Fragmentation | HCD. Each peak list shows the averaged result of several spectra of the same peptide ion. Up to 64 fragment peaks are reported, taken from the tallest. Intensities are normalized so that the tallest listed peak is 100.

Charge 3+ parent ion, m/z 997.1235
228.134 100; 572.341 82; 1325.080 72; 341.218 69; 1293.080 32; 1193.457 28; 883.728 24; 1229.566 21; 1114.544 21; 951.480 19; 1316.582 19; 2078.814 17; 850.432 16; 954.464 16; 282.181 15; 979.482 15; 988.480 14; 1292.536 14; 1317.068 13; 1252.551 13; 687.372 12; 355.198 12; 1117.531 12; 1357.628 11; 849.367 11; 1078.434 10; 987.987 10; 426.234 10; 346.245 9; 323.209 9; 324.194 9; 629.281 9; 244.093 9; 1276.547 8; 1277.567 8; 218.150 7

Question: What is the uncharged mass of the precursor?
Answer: 2988.349 Da, where the mass equals 3 times (m/z − 1.00728).

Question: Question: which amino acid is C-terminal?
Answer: That is lysine (K).

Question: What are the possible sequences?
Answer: NLIPPTM[Oxidation]WGYNDDVQDYTYDPEKAK
ID confidence: 98%
Lower-ranked matches: n/a

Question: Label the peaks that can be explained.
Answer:
218.150,y2
228.134,b2
244.093,int QD
323.209,b3-H2O
324.194,b3-NH3
341.218,b3
346.245,y3
355.198,int PEK
426.234,int PEKA
572.341,y5
629.281,int PPTM[Oxidation]W
687.372,y6
850.432,y7
883.728,y22+++
951.480,y8
1114.544,y9
1229.566,y10
1276.547,y21++
1293.080,y22-CH4SO++
1325.080,y22++
1357.628,y11